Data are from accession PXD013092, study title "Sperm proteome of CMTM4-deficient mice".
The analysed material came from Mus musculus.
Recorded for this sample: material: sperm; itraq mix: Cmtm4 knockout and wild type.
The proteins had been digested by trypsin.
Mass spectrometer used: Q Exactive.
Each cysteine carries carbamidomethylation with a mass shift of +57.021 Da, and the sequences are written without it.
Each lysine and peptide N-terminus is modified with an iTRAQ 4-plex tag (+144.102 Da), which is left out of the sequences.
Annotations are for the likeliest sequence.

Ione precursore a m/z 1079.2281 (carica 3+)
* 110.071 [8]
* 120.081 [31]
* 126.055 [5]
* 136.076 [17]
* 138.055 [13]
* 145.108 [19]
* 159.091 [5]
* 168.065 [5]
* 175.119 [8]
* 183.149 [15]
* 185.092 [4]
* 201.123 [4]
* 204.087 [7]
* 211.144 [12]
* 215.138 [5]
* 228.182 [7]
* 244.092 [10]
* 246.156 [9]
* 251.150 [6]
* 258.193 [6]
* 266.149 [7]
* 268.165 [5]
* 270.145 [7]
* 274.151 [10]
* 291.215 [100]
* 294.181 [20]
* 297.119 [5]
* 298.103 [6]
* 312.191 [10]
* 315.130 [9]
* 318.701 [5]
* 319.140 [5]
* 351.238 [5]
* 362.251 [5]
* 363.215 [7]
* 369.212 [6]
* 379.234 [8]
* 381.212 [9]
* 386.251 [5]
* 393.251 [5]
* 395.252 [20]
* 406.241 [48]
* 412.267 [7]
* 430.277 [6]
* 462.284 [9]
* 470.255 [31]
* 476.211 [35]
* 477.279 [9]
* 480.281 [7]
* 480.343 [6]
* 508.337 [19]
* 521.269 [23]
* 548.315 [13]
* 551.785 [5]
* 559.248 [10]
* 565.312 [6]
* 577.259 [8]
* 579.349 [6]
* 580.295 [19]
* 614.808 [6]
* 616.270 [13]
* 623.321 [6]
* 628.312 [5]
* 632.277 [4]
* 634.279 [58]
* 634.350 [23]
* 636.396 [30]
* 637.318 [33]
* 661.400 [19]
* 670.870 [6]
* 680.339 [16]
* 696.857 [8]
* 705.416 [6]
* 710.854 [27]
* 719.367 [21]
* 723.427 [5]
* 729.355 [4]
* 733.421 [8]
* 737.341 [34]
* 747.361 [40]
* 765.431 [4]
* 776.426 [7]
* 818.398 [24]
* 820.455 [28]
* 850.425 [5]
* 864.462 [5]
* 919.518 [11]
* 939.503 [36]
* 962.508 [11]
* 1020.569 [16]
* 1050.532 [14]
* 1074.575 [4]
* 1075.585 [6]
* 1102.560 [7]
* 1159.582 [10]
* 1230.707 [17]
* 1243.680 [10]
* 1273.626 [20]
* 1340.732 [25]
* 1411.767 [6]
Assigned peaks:
y1+: 291.215
y2+: 406.241
b7+: 939.503
b10++: 637.318
b7++: 470.255
F immonium: 120.081
b4+: 636.396
y6+: 820.455
b11++: 710.854
y4+: 634.350
y3+: 521.269
b10+: 1273.626
int PLT-H2O: 294.181
b2+: 395.252
b9++: 580.295
cleaved tag: 145.108
b3+: 508.337
y10+: 1230.707
Y immonium: 136.076
y8+: 1020.569
int PL-CO: 183.149
int PL: 211.144
y7+: 919.518
int PLT: 312.191
b9+: 1159.582
int NE: 244.092
int ANE: 315.130
y5+: 733.421
H immonium: 110.071
b8+: 1102.560
a3+: 480.343
int HL: 251.150
int ASPL: 369.212
b1+: 258.193
b5-H2O+: 705.416
b8++: 551.785
b5+: 723.427
b10-H2O++: 628.312
int GNF: 319.140
int ANE-H2O: 297.119
b4++: 318.701
int LT: 215.138
a8+: 1074.575
int SP: 185.092
int TV: 201.123
Putative peptide: LHLQSTDYGNFLANEASPLTVSVIDDK, probability 0.99
Monoisotopic mass: 3234.6652 Da
Precursor mass error: -0.8 ppm
Cleavages seen: 19 of 26
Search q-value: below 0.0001
Species: Mus musculus
Observed mass: 3234.662 Da
Residues whose order the peaks leave open: T6-D7, L12-S17, P18-L19